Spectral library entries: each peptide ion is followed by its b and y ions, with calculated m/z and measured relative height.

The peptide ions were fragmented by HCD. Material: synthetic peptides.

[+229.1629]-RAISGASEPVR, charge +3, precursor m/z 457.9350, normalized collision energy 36
<peaks>
mz=175.12 int=100.0 (y1)
mz=186.12 int=7.0 (y3++)
mz=193.64 int=11.0 (b1++)
mz=229.16 int=4.0 (b2++)
mz=274.19 int=6.0 (y2)
mz=329.22 int=4.0 (b4++)
mz=357.73 int=7.0 (b5++)
mz=371.24 int=54.0 (y3)
mz=386.27 int=4.0 (b1)
mz=393.25 int=10.0 (b6++)
mz=436.76 int=25.0 (b7++)
mz=500.28 int=14.0 (y4)
mz=501.28 int=86.0 (b8++)
mz=549.81 int=24.0 (b9++)
mz=587.31 int=29.0 (y5)
mz=599.34 int=11.0 (b10++)
mz=658.35 int=9.0 (y6)
mz=715.37 int=17.0 (y7)
mz=802.41 int=22.0 (y8)
mz=872.52 int=3.0 (b7)
mz=915.49 int=4.0 (y9)
mz=986.53 int=4.0 (y10)
mz=1001.56 int=12.0 (b8)
</peaks>

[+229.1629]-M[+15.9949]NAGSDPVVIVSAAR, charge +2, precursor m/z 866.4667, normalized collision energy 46
<peaks>
mz=175.12 int=62.0 (y1)
mz=246.16 int=9.0 (y2)
mz=317.19 int=12.0 (y3)
mz=358.23 int=4.0 (y7++)
mz=377.21 int=5.0 (b1)
mz=404.23 int=12.0 (y4)
mz=491.25 int=4.0 (b2)
mz=503.29 int=11.0 (y5)
mz=562.29 int=3.0 (b3)
mz=616.38 int=9.0 (y6)
mz=619.31 int=2.0 (b4)
mz=706.34 int=2.0 (b5)
mz=715.45 int=6.0 (y7)
mz=814.51 int=2.0 (y8)
mz=821.37 int=16.0 (b6)
mz=911.57 int=100.0 (y9)
mz=1017.49 int=2.0 (b8)
mz=1026.59 int=4.0 (y10)
mz=1170.65 int=2.0 (y12)
mz=1241.68 int=1.0 (y13)
mz=1355.73 int=2.0 (y14)
</peaks>

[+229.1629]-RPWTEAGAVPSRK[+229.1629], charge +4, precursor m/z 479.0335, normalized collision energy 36
<peaks>
mz=193.64 int=7.0 (b1++)
mz=266.69 int=4.0 (y2++)
mz=335.21 int=2.0 (b3++)
mz=358.73 int=16.0 (y4++)
mz=376.28 int=57.0 (y1)
mz=385.73 int=4.0 (b4++)
mz=386.27 int=7.0 (b1)
mz=408.27 int=8.0 (y5++)
mz=443.79 int=8.0 (y6++)
mz=450.25 int=30.0 (b5++)
mz=472.30 int=57.0 (y7++)
mz=485.77 int=9.0 (b6++)
mz=507.82 int=70.0 (y8++)
mz=509.95 int=2.0 (y12+++)
mz=513.29 int=17.0 (b12+++)
mz=514.28 int=61.0 (b7++)
mz=549.80 int=100.0 (b8++)
mz=572.34 int=54.0 (y9++)
mz=599.33 int=42.0 (b9++)
mz=622.86 int=31.0 (y10++)
mz=691.37 int=7.0 (b11++)
mz=715.90 int=7.0 (y11++)
mz=764.43 int=17.0 (y12++)
mz=1027.55 int=7.0 (b7)
mz=1098.59 int=14.0 (b8)
mz=1197.66 int=4.0 (b9)
</peaks>

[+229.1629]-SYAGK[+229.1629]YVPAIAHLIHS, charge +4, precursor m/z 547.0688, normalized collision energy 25
<peaks>
mz=106.05 int=4.0 (y1)
mz=243.11 int=8.0 (y2)
mz=303.67 int=13.0 (y5++)
mz=339.19 int=11.0 (y6++)
mz=356.19 int=4.0 (y3)
mz=395.73 int=7.0 (y7++)
mz=469.28 int=9.0 (y4)
mz=479.78 int=36.0 (y9++)
mz=483.29 int=63.0 (b5++)
mz=564.83 int=93.0 (b6++)
mz=573.00 int=14.0 (b12+++)
mz=606.34 int=19.0 (y5)
mz=610.69 int=13.0 (b13+++)
mz=614.36 int=100.0 (b7++)
mz=623.69 int=6.0 (y15+++)
mz=648.39 int=23.0 (b14+++)
mz=677.37 int=23.0 (y6)
mz=694.08 int=8.0 (b15+++)
mz=698.41 int=56.0 (b9++)
mz=754.95 int=19.0 (b10++)
mz=790.46 int=22.0 (y7)
mz=958.55 int=24.0 (y9)
</peaks>

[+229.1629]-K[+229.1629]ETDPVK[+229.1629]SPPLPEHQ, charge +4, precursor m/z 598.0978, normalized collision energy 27
<peaks>
mz=147.08 int=17.0 (y1)
mz=284.14 int=26.0 (y2)
mz=294.22 int=1.0 (b1++)
mz=358.74 int=5.0 (b2++)
mz=413.18 int=1.0 (y3)
mz=466.78 int=100.0 (b4++)
mz=495.98 int=6.0 (b7+++)
mz=510.23 int=16.0 (y4)
mz=524.99 int=14.0 (b8+++)
mz=557.34 int=4.0 (b9+++)
mz=564.84 int=3.0 (b6++)
mz=589.69 int=4.0 (b10+++)
mz=627.39 int=73.0 (b11+++)
mz=702.75 int=66.0 (b13+++)
mz=729.42 int=36.0 (y11++)
mz=748.44 int=16.0 (b14+++)
mz=786.98 int=4.0 (b8++)
mz=817.42 int=3.0 (y7)
mz=932.55 int=2.0 (b4)
mz=940.58 int=4.0 (b11++)
mz=1053.62 int=4.0 (b13++)
</peaks>

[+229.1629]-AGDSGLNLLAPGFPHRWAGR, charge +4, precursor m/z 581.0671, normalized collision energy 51
<peaks>
mz=120.08 int=48.0 (immonium F)
mz=175.12 int=23.0 (y1)
mz=232.14 int=4.0 (y2)
mz=301.21 int=20.0 (b1)
mz=303.18 int=6.0 (y3)
mz=358.23 int=14.0 (b2)
mz=391.71 int=2.0 (y6++)
mz=440.24 int=10.0 (y7++)
mz=473.26 int=64.0 (b3)
mz=489.26 int=19.0 (y4)
mz=513.77 int=3.0 (y8++)
mz=542.28 int=16.0 (y9++)
mz=560.29 int=31.0 (b4)
mz=590.81 int=14.0 (y10++)
mz=617.31 int=100.0 (b5)
mz=626.33 int=7.0 (y11++)
mz=682.87 int=2.0 (y12++)
mz=730.39 int=26.0 (b6)
mz=844.44 int=42.0 (b7)
mz=957.52 int=3.0 (b8)
</peaks>